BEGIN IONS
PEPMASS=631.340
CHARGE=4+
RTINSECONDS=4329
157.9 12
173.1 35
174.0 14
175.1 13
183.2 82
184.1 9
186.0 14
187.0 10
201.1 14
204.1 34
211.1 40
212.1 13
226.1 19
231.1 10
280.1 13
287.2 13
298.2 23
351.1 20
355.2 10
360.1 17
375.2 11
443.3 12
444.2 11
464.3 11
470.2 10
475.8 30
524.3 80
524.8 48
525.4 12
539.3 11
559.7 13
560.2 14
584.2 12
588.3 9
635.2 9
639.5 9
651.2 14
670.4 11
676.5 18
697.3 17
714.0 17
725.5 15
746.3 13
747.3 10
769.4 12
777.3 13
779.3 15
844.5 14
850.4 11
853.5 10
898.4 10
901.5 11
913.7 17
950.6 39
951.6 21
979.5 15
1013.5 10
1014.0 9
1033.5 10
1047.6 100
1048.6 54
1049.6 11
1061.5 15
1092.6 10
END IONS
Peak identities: 186.0 = y2-H2O, 204.1 = y2, 287.2 = b2, 351.1 = y3, 464.3 = y4, 475.8 = y8++, 524.3 = y9++, 584.2 = b5, 588.3 = y10++, 697.3 = b6, 714.0 = y18+++, 725.5 = y6, 746.3 = y19+++, 853.5 = y7, 913.7 = y15++, 950.6 = y8, 951.6 = y8 isotope, 1013.5 = y17++, 1047.6 = y9, 1048.6 = y9 isotope
Sequence: [Acetyl]-MLPLSIKDDEYKPPKFNLFGK
Probability correct: 99%
Could also be: none in contention
Mods: acetylation on the N-terminus; Theoretical neutral mass: 2521.3291 Da; Matched intensity: 43%; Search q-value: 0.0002; Source protein: Zinc transporter 7 (SLC30A7, Q8NEW0); Residues: 1-21; Protein's organism: Homo sapiens; Neutral mass: 2521.331 Da

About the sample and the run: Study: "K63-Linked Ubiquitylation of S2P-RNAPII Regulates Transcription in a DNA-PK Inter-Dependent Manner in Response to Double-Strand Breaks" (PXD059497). Sample from Homo sapiens. Sample details: strain: U2OS; material: cell lysate immunoprecipitate; treatment: neocarzinostatin; time: 2 h; antibody: S2P-RNAPII; extract: immunoprecipitation, on-bead digestion. Digestion enzyme: trypsin. The instrument was Orbitrap Fusion Lumos, and the fragmentation method was HCD. Fragments were measured at unit resolution, so match them within 0.5 m/z.